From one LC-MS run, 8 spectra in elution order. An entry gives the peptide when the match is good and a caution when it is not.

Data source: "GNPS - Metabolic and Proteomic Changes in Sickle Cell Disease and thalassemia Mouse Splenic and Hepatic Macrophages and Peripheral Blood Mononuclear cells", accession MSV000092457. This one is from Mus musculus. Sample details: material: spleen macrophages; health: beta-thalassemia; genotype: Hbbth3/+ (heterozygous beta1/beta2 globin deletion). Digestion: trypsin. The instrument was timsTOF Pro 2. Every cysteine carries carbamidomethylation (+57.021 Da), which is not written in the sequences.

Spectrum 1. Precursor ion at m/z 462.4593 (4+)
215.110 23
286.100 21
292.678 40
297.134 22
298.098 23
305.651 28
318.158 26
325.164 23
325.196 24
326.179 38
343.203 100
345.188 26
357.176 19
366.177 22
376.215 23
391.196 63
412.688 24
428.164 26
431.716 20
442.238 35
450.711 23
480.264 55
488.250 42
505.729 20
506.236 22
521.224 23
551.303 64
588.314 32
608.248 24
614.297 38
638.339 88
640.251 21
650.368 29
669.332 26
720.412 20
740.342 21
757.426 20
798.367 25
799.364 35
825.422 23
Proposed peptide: KFDPM[Oxidation]GQQTCSAHPAR
How sure: 0.90
Close rivals: n/a
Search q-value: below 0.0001
Protein's organism: Mus musculus
Neutral mass: 1845.808 Da
Interpreted peaks: 325.196 = y3-H2O; 326.179 = y3-NH3; 343.203 = y3; 391.196 = b3; 480.264 = y4; 488.250 = b4; 505.729 = y9-NH3++; 506.236 = y9-NH3++ isotope; 551.303 = y5; 638.339 = y6; 640.251 = b11-NH3++; 798.367 = y7

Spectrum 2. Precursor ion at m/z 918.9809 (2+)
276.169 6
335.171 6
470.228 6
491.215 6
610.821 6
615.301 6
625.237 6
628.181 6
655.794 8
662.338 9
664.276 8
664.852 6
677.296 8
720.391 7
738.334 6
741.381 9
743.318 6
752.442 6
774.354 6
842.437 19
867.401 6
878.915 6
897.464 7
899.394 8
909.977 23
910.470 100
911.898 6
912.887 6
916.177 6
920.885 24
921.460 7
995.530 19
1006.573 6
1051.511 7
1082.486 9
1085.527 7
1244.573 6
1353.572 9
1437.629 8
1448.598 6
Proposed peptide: QRPASLVQDTAPAETPR
How sure: 0.60
Close rivals: n/a
Neutral mass: 1835.947 Da
Interpreted peaks: 470.228 = y9-H2O++; 741.381 = y7; 752.442 = b7; 842.437 = y8; 909.977 = prec-H2O++; 910.470 = prec-NH3++; 995.530 = b9; 1085.527 = y10

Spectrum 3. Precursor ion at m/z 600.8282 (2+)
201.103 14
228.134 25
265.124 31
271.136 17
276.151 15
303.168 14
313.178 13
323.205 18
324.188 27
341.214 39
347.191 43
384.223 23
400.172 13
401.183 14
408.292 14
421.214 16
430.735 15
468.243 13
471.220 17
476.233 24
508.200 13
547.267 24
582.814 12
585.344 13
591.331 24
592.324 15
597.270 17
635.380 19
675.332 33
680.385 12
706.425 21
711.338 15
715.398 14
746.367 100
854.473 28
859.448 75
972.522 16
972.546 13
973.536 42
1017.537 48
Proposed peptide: NLAEALLEAEK
How sure: 0.90
Close rivals: n/a
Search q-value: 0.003
Protein's organism: Mus musculus
Neutral mass: 1199.642 Da
Interpreted peaks: 228.134 = b2; 276.151 = y2; 347.191 = y3; 476.233 = y4; 592.324 = prec-NH3++; 854.473 = b8; 973.536 = y9

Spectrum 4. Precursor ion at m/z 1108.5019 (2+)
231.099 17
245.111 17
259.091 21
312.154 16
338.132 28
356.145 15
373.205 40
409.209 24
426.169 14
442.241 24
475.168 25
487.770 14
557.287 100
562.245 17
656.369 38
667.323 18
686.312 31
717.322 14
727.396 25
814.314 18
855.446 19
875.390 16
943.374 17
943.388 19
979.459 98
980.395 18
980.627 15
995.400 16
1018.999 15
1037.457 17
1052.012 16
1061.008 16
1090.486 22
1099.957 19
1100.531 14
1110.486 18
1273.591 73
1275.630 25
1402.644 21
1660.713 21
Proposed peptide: EEPLSEEEPCTSTAVPSPEK
How sure: 0.90
Close rivals: n/a
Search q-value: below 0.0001
Protein's organism: Mus musculus
Neutral mass: 2214.989 Da
Interpreted peaks: 231.099 = a2; 259.091 = b2; 338.132 = b3-H2O; 356.145 = b3; 373.205 = y3; 475.168 = internal-SEEE; 557.287 = y5; 656.369 = y6; 727.396 = y7; 943.388 = b8; 979.459 = y18++; 1273.591 = y12; 1402.644 = y13; 1660.713 = y15

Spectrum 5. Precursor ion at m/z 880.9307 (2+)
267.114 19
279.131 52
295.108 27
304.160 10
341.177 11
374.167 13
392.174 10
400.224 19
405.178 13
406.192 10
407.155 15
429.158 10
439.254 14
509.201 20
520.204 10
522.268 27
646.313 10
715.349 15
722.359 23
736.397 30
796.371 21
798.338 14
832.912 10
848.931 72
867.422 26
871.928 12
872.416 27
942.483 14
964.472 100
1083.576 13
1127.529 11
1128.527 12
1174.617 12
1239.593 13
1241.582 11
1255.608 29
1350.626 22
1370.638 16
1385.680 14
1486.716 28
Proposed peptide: KM[Oxidation]EDASAYLTLPSYR
How sure: 0.90
Close rivals: n/a
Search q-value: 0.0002
Protein's organism: Mus musculus
Neutral mass: 1759.847 Da
Interpreted peaks: 405.178 = b3; 520.204 = b4; 522.268 = y4; 736.397 = y6; 848.931 = prec-CH4SO++; 871.928 = prec-H2O++; 872.416 = prec-NH3++; 1083.576 = y9; 1239.593 = b11

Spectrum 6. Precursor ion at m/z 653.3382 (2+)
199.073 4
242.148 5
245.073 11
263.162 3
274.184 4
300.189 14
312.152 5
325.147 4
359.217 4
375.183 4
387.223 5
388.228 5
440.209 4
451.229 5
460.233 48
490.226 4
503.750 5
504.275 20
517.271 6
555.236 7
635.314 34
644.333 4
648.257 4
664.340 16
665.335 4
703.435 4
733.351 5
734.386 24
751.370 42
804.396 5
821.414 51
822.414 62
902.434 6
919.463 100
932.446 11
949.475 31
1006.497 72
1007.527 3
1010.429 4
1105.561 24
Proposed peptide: SIVTTDWDLQK
How sure: 0.90
Close rivals: n/a
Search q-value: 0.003
Protein's organism: Mus musculus
Neutral mass: 1304.662 Da
Interpreted peaks: 503.750 = y8++; 644.333 = prec-H2O++; 804.396 = y6; 1006.497 = y8; 1105.561 = y9

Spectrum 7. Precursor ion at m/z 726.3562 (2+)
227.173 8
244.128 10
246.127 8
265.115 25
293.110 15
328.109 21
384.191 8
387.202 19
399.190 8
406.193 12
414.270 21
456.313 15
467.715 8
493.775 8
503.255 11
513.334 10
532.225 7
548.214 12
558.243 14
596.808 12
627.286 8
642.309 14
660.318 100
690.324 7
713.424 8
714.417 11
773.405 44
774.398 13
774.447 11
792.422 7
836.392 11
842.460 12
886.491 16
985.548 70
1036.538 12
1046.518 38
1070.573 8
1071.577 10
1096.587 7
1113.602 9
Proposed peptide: EYICLLPDDVSK
How sure: 0.90
Close rivals: n/a
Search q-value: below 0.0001
Protein's organism: Mus musculus
Neutral mass: 1450.698 Da
Interpreted peaks: 227.173 = internal-LL; 265.115 = a2; 293.110 = b2; 387.202 = y7++; 406.193 = b3; 548.214 = b4-H2O; 642.309 = y6-H2O; 660.318 = y6; 773.405 = y7; 774.398 = b6-H2O; 886.491 = y8; 1046.518 = y9

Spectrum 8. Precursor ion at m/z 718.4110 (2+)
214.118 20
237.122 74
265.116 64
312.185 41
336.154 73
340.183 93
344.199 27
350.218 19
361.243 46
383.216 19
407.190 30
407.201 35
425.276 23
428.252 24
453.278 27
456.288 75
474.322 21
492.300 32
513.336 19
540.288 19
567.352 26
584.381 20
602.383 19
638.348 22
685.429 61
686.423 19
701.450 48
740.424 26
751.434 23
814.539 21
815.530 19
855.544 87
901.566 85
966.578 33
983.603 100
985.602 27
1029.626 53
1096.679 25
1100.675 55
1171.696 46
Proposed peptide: TYAAQSLVQLLTK
How sure: 0.99
Close rivals: n/a
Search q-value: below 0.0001
Protein's organism: Mus musculus
Neutral mass: 1434.807 Da
Interpreted peaks: 237.122 = a2; 265.116 = b2; 336.154 = b3; 361.243 = y3; 407.190 = b4; 474.322 = y4; 584.381 = y5-H2O; 602.383 = y5; 701.450 = y6; 814.539 = y7; 901.566 = y8; 1029.626 = y9; 1100.675 = y10; 1171.696 = y11